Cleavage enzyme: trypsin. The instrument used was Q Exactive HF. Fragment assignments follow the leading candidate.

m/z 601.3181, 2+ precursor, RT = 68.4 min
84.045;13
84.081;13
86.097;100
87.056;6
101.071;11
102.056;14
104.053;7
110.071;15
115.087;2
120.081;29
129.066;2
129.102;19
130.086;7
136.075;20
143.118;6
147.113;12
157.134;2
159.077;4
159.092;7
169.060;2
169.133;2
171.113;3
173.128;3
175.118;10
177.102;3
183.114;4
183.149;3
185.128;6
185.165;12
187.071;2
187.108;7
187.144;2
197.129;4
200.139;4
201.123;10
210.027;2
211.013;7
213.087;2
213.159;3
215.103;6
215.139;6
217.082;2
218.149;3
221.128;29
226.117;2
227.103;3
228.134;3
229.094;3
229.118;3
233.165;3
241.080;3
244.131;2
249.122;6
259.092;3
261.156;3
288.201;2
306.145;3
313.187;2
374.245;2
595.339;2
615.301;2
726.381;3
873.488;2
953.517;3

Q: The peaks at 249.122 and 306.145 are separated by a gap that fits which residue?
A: The step is 57.023; glycine (G) has residue mass 57.021 and matches it.

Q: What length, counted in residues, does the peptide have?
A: Residue count: 11.

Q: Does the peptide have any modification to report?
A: No, none.

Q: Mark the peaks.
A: y1 +K (147.113); y5 (595.339); y6 +M (726.381); y9 +GAV (953.517); b2 +TF (249.122); b3 +G (306.145); y1-H2O (129.102); y1-NH3 (130.086); a2 (221.128); GAV internal (228.134); imm(K-NH3) (84.081); imm(M) (104.053); imm(F) (120.081)

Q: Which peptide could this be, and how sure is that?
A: TFGAVMTTFVK (99%)

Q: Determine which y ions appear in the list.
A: y1, y5, y6 and y9.